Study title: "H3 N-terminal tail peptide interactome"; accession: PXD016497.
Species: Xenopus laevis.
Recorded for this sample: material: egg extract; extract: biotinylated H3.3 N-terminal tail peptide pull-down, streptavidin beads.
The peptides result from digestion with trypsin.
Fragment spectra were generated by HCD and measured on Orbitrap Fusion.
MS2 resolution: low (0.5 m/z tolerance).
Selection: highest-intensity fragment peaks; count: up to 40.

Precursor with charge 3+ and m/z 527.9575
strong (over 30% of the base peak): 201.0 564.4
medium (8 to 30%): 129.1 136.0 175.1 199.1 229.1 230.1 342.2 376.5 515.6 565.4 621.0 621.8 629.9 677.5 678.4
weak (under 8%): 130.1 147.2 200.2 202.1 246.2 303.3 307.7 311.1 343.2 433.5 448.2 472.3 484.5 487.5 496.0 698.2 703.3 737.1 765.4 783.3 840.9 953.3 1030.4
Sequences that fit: {"DLLLPPSEEEKRR": "99%"}
Molecular formula: C68H116N20O23 | Explained intensity: 53% | Bond coverage: 6 of 12 | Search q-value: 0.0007 | Observed mass: 1580.851 Da | Order not shown by the fragments: D1-L2, P6-E8, E9-R12
Fragment assignments: y(1) at 175.1 | a(2) at 201.0 | b(2) at 229.1 | b(3) at 342.2 | y(9)(3+) at 376.5 | b(8)(2+) at 433.5 | y(8)(2+) at 515.6 | y(9)(2+) at 564.4 | y(10)(2+) at 621.0 | y(11)(2+) at 677.5 | y(8) at 1030.4